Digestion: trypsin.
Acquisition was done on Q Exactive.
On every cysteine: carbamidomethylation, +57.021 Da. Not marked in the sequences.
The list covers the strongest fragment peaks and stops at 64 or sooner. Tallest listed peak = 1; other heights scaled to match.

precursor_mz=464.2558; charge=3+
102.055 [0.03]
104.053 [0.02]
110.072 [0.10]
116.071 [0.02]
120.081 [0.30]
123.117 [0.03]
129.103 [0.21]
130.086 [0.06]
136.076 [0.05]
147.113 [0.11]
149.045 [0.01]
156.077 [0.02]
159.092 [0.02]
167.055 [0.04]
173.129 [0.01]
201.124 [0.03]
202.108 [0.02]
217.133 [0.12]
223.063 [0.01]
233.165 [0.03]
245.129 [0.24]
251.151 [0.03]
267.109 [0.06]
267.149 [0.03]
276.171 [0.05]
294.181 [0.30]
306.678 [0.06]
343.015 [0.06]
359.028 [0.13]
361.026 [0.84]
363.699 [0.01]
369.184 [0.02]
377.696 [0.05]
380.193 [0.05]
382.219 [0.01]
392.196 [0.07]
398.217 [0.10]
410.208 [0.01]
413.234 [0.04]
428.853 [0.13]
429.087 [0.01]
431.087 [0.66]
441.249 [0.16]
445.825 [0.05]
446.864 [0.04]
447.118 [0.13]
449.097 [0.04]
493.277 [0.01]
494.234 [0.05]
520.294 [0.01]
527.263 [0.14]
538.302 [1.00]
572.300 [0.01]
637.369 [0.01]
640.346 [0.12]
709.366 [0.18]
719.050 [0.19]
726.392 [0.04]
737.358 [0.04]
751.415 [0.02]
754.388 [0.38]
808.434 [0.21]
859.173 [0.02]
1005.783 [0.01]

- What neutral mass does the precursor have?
  Neutral mass: 1389.746 Da; formula: (m/z − 1.00728) × 3.

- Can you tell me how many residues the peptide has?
  11 residues.

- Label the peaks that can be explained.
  {"y1": 147.113, "y2": 294.181, "y3": 441.249, "y4": 538.302, "y5": 637.369, "y6": 751.415, "b3": 398.217, "b4": 527.263, "b5": 640.346, "b6": 754.388, "b6^2+": 377.696, "y1-H2O": 129.103, "y1-NH3": 130.086, "y2-H2O": 276.171, "y4-H2O": 520.294, "b6-NH3": 737.358, "b6-NH3^2+": 369.184, "a2": 233.165, "a6": 726.392, "int. PF-CO": 217.133, "int. PF": 245.129, "int. LH": 251.151, "int. HE": 267.109, "int. LHE": 380.193, "int. PFF": 392.196, "int. LHEL": 493.277, "int. HELN": 494.234, "imm E": 102.055, "imm H": 110.072, "imm F": 120.081}

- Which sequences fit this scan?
  1. FLHELNVPFFK, probability 99%

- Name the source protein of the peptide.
  N-acetylneuraminate-9-phosphate synthase (Nans, Q99J77), residues 121 to 131.